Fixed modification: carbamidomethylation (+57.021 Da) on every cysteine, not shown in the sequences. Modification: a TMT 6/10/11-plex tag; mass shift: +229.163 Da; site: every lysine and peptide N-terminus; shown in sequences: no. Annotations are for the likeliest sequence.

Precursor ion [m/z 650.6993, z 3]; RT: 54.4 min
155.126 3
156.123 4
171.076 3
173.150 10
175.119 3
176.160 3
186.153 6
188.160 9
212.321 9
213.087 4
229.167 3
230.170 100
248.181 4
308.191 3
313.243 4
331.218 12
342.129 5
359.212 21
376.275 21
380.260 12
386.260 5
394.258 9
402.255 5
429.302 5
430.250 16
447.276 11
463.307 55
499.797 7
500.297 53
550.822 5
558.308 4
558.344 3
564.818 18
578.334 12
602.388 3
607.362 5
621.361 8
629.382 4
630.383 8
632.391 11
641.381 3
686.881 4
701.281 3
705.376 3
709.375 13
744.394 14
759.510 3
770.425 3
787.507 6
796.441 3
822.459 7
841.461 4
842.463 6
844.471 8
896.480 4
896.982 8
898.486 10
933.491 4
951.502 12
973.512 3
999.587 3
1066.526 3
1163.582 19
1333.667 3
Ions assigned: 376.275 is y1, 463.307 is y2, 578.334 is y3, 709.375 is y4, 822.459 is y5, 951.502 is y6, 1066.526 is y7, 1163.582 is y8, 796.441 is y10(2+), 359.212 is b1, 430.250 is b2, 787.507 is b3, 394.258 is b3(2+), 999.587 is b5, 500.297 is b5(2+), 564.818 is b6(2+), 621.361 is b7(2+), 686.881 is b8(2+), 744.394 is b9(2+), 933.491 is y6-H2O, 331.218 is a1, 402.255 is a2, 759.510 is a3, 213.087 is internal PD, 342.129 is internal PDE, 429.302 is internal AK, 641.381 is internal AKPD, 701.281 is internal PDELMD, 230.170 is whole tag
What it could be:
1. EAKPDELMDSK 99%
Modified residues: only the fixed ones | Formula: C76[13C]12H147N16[15N]3O27S | Theoretical neutral mass: 1949.0748 Da | Intensity explained: 70% | Bond coverage: 10 of 10 | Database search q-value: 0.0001 | Source protein: Vesicle-associated membrane protein-associated protein A (Vapa, Q9WV55) | Residues: 115-125 | Protein's organism: Mus musculus | Neutral mass: 1949.076 Da

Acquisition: Source species: Mus musculus. Liver lysed in urea/CHAPS buffer, desalted, TMT-10-plex labelled; nano-UPLC (C18, 150 min gradient) on Q Exactive HF; search against mouse UniProt in ProteomeDiscoverer 2.2. The sample: material: liver. The peptides come from proteins digested with trypsin. Run on Q Exactive HF.